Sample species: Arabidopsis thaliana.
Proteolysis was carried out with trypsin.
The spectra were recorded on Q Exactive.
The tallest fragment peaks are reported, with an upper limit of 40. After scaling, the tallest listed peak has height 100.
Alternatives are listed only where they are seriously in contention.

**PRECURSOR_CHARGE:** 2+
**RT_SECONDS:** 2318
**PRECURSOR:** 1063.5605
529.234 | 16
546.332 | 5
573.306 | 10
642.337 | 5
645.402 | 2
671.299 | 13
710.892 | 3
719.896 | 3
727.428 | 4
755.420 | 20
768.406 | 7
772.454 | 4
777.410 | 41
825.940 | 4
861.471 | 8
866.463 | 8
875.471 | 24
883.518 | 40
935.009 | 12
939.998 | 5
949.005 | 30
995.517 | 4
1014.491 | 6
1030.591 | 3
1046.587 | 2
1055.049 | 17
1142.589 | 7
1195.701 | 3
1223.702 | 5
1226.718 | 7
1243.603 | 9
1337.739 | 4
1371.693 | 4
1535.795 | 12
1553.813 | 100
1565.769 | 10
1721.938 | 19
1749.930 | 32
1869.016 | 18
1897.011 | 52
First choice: RWADIIKPGSVNTDPVFPN 99%
Chemical formula: C97H148N26O28; Mass error: +5.1 ppm; Bond coverage: 10 of 18; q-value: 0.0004; Precursor neutral mass: 2125.106 Da; Cleavage: one end was not made by the enzyme; Stretches of unproven order: R1-I5, P8-V11, P18-N19
Peaks accounted for: 573.306 is y(5), 642.337 is b(5), 671.299 is y(6)-NH3, 710.892 is b(13)-H2O++, 719.896 is b(13)++, 727.428 is a(6), 755.420 is b(6), 768.406 is b(14)-H2O++, 777.410 is b(14)++, 825.940 is b(15)++, 866.463 is b(16)-H2O++, 875.471 is b(16)++, 883.518 is b(7), 939.998 is b(17)-H2O++, 949.005 is b(17)++, 1055.049 is p-NH3++, 1195.701 is a(11), 1223.702 is b(11), 1243.603 is y(12), 1337.739 is b(12), 1371.693 is y(13), 1535.795 is b(14)-H2O, 1553.813 is b(14), 1721.938 is a(16), 1749.930 is b(16), 1869.016 is a(17), 1897.011 is b(17)